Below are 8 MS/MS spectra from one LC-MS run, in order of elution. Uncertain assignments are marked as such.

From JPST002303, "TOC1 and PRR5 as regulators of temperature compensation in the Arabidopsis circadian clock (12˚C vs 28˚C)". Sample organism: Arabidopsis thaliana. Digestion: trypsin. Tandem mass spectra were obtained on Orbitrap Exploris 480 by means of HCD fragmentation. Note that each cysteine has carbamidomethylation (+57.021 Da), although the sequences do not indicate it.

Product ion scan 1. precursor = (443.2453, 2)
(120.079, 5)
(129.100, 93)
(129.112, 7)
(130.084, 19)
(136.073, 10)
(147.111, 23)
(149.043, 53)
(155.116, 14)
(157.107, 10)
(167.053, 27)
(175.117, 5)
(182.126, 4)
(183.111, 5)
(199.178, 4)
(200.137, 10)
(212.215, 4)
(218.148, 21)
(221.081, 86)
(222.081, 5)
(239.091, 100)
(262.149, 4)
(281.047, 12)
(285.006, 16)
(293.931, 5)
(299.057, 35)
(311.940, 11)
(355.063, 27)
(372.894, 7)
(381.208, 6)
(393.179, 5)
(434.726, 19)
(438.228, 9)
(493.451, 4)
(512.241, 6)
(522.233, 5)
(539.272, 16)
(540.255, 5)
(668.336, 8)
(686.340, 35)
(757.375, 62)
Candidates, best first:
  KAFTGYAK	0.99
Chemical formula: C42H64N10O11 | Calculated monoisotopic mass: 884.4756 Da | Intensity explained: 43%
Fragment assignments: 120.079 [immonium F] | 129.100 [y1-H2O] | 130.084 [y1-NH3] | 136.073 [immonium Y] | 147.111 [y1] | 182.126 [b2-H2O] | 183.111 [b2-NH3] | 200.137 [b2] | 218.148 [y2] | 381.208 [y3] | 434.726 [prec-NH3++] | 438.228 [y4] | 539.272 [y5] | 668.336 [b6] | 686.340 [y6] | 757.375 [y7]

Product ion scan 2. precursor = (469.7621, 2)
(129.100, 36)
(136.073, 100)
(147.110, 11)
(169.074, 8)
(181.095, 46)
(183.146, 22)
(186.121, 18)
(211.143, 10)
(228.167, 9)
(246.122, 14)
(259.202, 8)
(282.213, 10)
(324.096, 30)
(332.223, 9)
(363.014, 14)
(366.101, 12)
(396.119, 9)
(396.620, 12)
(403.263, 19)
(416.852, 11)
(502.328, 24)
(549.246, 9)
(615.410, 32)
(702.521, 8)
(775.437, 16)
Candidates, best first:
  YCIVAGKK	0.99
Chemical formula: C42H71N11O11S | Calculated monoisotopic mass: 937.5055 Da | Intensity explained: 59%
Fragment assignments: 129.100 [y1-H2O] | 136.073 [immonium Y] | 147.110 [y1] | 186.121 [int. GK] | 324.096 [b2] | 332.223 [y3] | 403.263 [y4] | 502.328 [y5] | 615.410 [y6] | 775.437 [y7]

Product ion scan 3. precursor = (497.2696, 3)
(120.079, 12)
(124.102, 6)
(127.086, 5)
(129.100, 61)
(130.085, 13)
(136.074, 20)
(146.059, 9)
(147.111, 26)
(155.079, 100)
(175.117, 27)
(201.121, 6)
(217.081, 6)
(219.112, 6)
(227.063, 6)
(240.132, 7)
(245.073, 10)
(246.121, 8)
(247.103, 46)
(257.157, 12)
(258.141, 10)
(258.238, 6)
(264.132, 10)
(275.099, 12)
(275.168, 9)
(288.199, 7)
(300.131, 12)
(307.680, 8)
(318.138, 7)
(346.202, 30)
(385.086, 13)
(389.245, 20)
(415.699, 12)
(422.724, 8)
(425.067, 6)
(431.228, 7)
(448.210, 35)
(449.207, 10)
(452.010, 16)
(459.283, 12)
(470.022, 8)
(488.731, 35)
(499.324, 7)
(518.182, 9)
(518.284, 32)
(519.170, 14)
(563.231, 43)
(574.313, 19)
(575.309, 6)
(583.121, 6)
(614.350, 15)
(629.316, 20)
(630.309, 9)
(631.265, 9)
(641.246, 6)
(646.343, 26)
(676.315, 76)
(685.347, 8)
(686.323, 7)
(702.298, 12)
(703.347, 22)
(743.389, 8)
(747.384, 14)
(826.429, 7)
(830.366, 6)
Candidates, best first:
  RKLTDETQETLR	0.50
  RKITDETQETLR	0.50
Fragment assignments for the first candidate: 175.117 [y1] | 288.199 [y2] | 307.680 [b5++] | 389.245 [y3] | 422.724 [b7++] | 499.324 [b4] | 518.284 [y4] | 614.350 [b5] | 629.316 [y5-NH3] | 646.343 [y5] | 743.389 [b6] | 747.384 [y6] | 826.429 [b7-H2O]

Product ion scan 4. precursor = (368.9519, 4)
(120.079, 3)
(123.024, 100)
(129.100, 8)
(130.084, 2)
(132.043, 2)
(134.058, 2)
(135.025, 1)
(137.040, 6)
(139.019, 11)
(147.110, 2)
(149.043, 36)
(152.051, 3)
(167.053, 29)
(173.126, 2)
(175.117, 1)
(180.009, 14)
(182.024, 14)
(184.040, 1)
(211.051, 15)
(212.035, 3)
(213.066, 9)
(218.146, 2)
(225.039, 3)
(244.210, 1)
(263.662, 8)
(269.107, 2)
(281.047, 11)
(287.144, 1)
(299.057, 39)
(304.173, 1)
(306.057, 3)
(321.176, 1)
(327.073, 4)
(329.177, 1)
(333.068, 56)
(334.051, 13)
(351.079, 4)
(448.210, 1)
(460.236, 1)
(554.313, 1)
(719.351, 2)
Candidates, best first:
  FRLHSIKDEEAK	0.90
Chemical formula: C65H105N19O20 | Calculated monoisotopic mass: 1471.7783 Da | Intensity explained: 6%
Fragment assignments: 120.079 [immonium F] | 129.100 [y1-H2O] | 130.084 [y1-NH3] | 147.110 [y1] | 218.146 [y2] | 287.144 [b2-NH3] | 304.173 [b2] | 321.176 [b5++] | 329.177 [y3-H2O] | 460.236 [y8++] | 554.313 [b4] | 719.351 [y6]

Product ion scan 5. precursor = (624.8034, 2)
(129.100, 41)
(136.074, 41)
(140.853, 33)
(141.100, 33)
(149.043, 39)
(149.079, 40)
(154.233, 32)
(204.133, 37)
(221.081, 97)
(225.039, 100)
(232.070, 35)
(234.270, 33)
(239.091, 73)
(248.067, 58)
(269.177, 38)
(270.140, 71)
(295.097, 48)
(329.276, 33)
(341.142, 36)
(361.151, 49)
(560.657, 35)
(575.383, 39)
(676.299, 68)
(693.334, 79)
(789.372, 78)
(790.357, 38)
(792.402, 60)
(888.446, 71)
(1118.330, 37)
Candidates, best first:
  SCIVLSGGGGEGR	0.90
Chemical formula: C49H85N17O19S | Calculated monoisotopic mass: 1247.5928 Da | Intensity explained: 22%
Fragment assignments: 248.067 [b2] | 361.151 [b3] | 676.299 [y8] | 789.372 [y9] | 888.446 [y10]

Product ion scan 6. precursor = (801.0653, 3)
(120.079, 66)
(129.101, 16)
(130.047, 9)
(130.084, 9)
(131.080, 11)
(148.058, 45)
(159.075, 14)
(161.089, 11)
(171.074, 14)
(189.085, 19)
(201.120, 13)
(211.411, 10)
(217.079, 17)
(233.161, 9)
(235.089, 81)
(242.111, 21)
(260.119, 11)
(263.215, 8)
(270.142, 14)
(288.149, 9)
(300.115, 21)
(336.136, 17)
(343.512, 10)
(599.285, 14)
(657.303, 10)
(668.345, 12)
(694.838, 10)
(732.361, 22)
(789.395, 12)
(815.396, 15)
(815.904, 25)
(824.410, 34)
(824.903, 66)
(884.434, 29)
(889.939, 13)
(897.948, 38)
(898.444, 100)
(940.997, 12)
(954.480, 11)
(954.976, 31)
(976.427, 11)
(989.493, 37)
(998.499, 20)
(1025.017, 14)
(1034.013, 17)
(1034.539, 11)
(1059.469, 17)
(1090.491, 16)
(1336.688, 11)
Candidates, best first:
  FLSNHGPLANRQPGSAFISATSE	0.90
Chemical formula: C105H161N31O34 | Calculated monoisotopic mass: 2400.1822 Da | Intensity explained: 59%
Fragment assignments: 120.079 [immonium F] | 130.047 [y1-H2O] | 131.080 [int. SA-CO] | 148.058 [y1] | 159.075 [int. SA] | 161.089 [int. TS-CO] | 171.074 [int. TS-H2O] | 189.085 [int. TS] | 201.120 [int. LS] | 217.079 [y2-H2O] | 233.161 [a2] | 235.089 [y2] | 242.111 [int. PGS] | 260.119 [int. SAT] | 336.136 [y3] | 599.285 [b5] | 668.345 [b12++] | 815.396 [b16-H2O++] | 815.904 [b16-NH3++] | 824.410 [b16++] | 824.903 [y16++] | 897.948 [b17++] | 954.480 [b18++] | 989.493 [b19-NH3++] | 1025.017 [b20-NH3++]

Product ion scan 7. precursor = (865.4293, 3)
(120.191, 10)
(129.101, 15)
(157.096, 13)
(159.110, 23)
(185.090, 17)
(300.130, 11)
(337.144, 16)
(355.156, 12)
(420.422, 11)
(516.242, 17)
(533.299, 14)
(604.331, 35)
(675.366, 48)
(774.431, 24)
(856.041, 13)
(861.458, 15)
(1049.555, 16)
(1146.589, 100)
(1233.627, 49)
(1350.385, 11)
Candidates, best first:
  TTNTTQAQSPSMLSPSTSVAAASSLR	0.60
  something else	0.40
Fragment assignments: 185.090 [b2-H2O] | 516.242 [int. PSMLS] | 533.299 [y5] | 604.331 [y6] | 675.366 [y7] | 774.431 [y8] | 861.458 [y9] | 1049.555 [y11] | 1146.589 [y12] | 1233.627 [y13]

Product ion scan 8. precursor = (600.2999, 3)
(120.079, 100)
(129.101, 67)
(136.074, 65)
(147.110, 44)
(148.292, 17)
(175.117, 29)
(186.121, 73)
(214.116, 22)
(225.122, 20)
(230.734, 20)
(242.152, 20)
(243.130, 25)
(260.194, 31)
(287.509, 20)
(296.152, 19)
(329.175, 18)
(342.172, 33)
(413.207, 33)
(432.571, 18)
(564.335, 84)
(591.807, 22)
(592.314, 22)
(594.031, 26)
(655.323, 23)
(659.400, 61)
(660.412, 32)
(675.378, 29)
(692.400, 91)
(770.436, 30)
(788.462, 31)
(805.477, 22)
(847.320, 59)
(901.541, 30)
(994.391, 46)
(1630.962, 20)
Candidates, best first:
  KSEEEEDFLQYLLR	0.90
Chemical formula: C80H123N19O28 | Calculated monoisotopic mass: 1797.8785 Da | Intensity explained: 36%
Fragment assignments: 120.079 [immonium F] | 136.074 [immonium Y] | 175.117 [y1] | 675.378 [y5-NH3] | 692.400 [y5] | 788.462 [y6-NH3] | 805.477 [y6] | 847.320 [b7] | 994.391 [b8]